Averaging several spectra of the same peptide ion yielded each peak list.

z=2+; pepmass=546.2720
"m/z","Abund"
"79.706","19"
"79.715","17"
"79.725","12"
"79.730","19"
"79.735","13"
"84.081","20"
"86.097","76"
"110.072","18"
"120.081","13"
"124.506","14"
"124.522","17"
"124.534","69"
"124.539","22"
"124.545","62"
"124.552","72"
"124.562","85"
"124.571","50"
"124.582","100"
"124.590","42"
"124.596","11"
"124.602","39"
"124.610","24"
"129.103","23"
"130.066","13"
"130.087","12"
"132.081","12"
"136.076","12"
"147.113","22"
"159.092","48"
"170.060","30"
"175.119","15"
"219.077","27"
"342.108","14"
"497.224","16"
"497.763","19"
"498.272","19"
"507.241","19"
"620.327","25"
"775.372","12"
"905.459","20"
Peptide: WGDILSSGEK [0.90]
PTMs: none
Share of listed intensity explained: 23%
Protein: Inner membrane ABC transporter ATP-binding protein YddA (yddA, P31826)
Position in protein: 483-492
Taxon: Escherichia coli
Residues whose order the peaks leave open: G2-I4, S6-E9
Peak labels:
84.081,Imm-K-NH3
86.097,Imm-L/I
129.103,y_1-H2O
130.087,y_1-NH3
147.113,y_1
159.092,Imm-W
507.241,y_5
620.327,y_6
905.459,y_9

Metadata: In terms of species, the sample is from Escherichia coli. Fragmentation technique: HCD.